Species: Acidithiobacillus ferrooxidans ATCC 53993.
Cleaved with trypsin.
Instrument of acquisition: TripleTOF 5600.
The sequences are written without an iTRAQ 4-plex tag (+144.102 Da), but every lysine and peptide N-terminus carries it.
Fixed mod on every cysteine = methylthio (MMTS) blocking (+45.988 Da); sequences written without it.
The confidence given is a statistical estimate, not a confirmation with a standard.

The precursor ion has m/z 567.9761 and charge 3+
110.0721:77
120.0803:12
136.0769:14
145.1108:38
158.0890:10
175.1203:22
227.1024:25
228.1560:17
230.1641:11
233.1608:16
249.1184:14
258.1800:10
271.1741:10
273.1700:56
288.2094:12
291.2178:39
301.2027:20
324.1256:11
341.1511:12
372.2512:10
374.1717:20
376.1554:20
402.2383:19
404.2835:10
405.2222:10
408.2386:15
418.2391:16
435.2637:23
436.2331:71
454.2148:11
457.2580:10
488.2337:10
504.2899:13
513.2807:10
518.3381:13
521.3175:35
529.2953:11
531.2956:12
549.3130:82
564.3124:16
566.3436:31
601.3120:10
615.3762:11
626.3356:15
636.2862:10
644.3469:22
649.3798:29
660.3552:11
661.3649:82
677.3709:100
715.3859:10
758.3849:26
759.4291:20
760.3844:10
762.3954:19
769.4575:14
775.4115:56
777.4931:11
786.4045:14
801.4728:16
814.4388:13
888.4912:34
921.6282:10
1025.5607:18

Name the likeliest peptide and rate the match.
QYLQHLNPEFLR (0.99)

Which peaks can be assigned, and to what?
- 110.0721: immonium H
- 120.0803: immonium F
- 136.0769: immonium Y
- 145.1108: cleaved tag
- 175.1203: y1
- 227.1024: int. PE
- 271.1741: y2-NH3
- 273.1700: b1
- 374.1717: int. PEF
- 408.2386: a2
- 418.2391: y3-NH3
- 435.2637: y3
- 436.2331: b2
- 513.2807: y8^2
- 521.3175: a3
- 531.2956: b3-H2O
- 549.3130: b3
- 564.3124: y4
- 644.3469: y5-NH3
- 649.3798: a4
- 660.3552: b4-NH3
- 661.3649: y5
- 677.3709: b4
- 715.3859: y11^2
- 758.3849: y6-NH3
- 775.4115: y6
- 814.4388: b5
- 888.4912: y7
- 1025.5607: y8

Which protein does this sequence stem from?
Methionine--tRNA ligase (metG, B5ENA8), residues 341 to 352.

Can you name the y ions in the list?
y1, y3, y4, y5, y6, y7, y8 and y11.

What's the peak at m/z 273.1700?
The identity of the m/z 273.1700 peak is b1: the first residue (Q), charge 1+.

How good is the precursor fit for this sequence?
Against the calculated m/z of 567.9780, the error is -3.3 ppm.